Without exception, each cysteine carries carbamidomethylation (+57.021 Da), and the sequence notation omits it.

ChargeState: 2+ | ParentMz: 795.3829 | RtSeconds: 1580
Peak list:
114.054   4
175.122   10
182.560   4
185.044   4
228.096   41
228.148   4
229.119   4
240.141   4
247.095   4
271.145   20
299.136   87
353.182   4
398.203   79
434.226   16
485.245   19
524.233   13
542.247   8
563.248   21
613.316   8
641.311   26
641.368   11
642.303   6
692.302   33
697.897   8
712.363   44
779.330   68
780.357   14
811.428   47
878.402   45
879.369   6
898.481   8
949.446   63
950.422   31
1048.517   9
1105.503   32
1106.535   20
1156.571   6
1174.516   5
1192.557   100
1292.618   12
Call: [Acetyl]-ANAVSGVAVSEECVR
Estimated probability: 99%
Chemical formula: C64H108N20O25S
Theoretical neutral mass: 1588.7515 Da
Mass error: -0.2 ppm
Matched intensity: 74%
Residues whose order the peaks leave open: C13-V14
Assignments:
y11	1192.557
b3	299.136
b4	398.203
y6	779.330
y8	949.446
b9	811.428
y7	878.402
b8	712.363
b2	228.096
y5	692.302
a3	271.145
b5	485.245
y3	434.226
y1	175.122
y9	1048.517
b6	542.247
b12	1156.571
b1	114.054

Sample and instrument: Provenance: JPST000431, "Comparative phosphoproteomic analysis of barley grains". The study asks how abscisic acid signalling through protein phosphorylation changes during after-ripening, when barley seed dormancy is lost. Phosphoproteomes of embryos from barley grains were compared. Conditions of this sample: organism: Hordeum vulgare; material: seed embryo; extract: phosphopeptide enrichment (HAMMOC). The protein sample was treated with trypsin for digestion. The mass spectrometer used for acquisition was TripleTOF 5600.